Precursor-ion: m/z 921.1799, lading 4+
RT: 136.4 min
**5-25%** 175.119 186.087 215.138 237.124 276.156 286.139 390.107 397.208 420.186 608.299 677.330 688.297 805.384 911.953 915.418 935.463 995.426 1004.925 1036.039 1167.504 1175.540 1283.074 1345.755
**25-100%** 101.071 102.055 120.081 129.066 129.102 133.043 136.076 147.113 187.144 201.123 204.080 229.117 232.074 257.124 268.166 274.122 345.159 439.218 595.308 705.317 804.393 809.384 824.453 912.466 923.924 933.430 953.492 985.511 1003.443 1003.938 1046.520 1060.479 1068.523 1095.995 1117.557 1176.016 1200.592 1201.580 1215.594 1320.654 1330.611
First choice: AGQYDGLVELATIC[Carbamidomethyl]ALC[Carbamidomethyl]NDSSLDFN[Deamidated]ETKGVYEK (almost certain, 99%)
Mods: carbamidomethylation on C14, carbamidomethylation on C17 and deamidation on N25
Theoretical neutral mass: 3680.6862 Da
Error: +1.2 ppm
Intensity explained: 84%
Cleavages seen: 23 of 32
Protein match: Sarcoplasmic/endoplasmic reticulum calcium ATPase 1 (Atp2a1, Q8R429)
Position in protein: 404-436
Species: Mus musculus
Residues the ladder does not order: A1-G2, D5-L7, T12-I13, N18-D19, S20-L22, T27-K28, G29-V30
Fragment ions:
a2	101.071
immonium E	102.055
immonium F	120.081
b2	129.066
y1-H2O	129.102
immonium C(cam)	133.043
immonium Y	136.076
y1	147.113
int GQ	186.087
int TI-CO	187.144
int SL	201.123
int C[Carbamidomethyl]A-CO	204.080
int TI	215.138
int VE	229.117
int C[Carbamidomethyl]A	232.074
b3	257.124
int IC[Carbamidomethyl]	274.122
y2	276.156
int DGL	286.139
int IC[Carbamidomethyl]A	345.159
int C[Carbamidomethyl]ND	390.107
b4	420.186
y3	439.218
y5	595.308
y10²⁺	608.299
a7	677.330
b7-NH3	688.297
b7	705.317
b8	804.393
y14²⁺	809.384
y7	824.453
b9-H2O	915.418
y16²⁺	923.924
b9	933.430
y8	953.492
y17-NH3²⁺	995.426
y17²⁺	1003.938
b10	1046.520
y18²⁺	1060.479
y9	1068.523
y19²⁺	1095.995
b11	1117.557
y20-NH3²⁺	1167.504
y20²⁺	1176.016
b12-H2O	1200.592
b12-NH3	1201.580
y10	1215.594
y22²⁺	1283.074
y11	1330.611

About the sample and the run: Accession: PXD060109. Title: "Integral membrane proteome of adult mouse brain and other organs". Derived from Mus musculus. Sample details: genotype: wild type; material: skeletal muscle; extract: integral membrane fraction (carbonate-extracted); time: adult. Cleaved with trypsin.